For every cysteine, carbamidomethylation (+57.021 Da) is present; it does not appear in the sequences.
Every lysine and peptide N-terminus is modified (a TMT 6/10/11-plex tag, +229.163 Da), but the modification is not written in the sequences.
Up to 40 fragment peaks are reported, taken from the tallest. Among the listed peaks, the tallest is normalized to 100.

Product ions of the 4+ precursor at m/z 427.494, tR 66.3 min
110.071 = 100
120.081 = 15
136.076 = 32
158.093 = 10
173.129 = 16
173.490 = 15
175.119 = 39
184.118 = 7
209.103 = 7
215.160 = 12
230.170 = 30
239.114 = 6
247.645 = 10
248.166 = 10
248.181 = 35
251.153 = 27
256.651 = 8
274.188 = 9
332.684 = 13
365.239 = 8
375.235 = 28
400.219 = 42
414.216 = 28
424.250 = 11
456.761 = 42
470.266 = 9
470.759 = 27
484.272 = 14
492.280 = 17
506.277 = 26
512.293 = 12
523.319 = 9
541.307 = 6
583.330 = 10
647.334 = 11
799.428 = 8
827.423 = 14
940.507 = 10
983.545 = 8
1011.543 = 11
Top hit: RDYYLALAHTVR (0.99)
Mods: only the fixed ones | Calculated monoisotopic mass: 1705.9467 Da | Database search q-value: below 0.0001 | Residues whose order the peaks leave open: R1-D2
Annotated peaks:
mz,ion
110.07,imm(H)
136.08,imm(Y)
158.09,y1-NH3
175.12,y1
209.10,int AH
230.17,intact tag
239.11,int HT
247.65,y4-H2O 2+
251.15,b2 2+
256.65,y4 2+
274.19,y2
332.68,b3 2+
375.24,y3
414.22,b4 2+
470.76,b5 2+
484.27,b2-NH3
506.28,b6 2+
512.29,y4
583.33,y5
647.33,b3-NH3
799.43,a4
827.42,b4
940.51,b5
983.55,a6
1011.54,b6

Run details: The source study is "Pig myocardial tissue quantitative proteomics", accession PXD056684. Sample: Sus scrofa domesticus. Experimental condition: strain: Large White; material: myocardial tissue. The protein sample was treated with trypsin for digestion. Spectra were acquired by HCD fragmentation; the instrument was Orbitrap Fusion.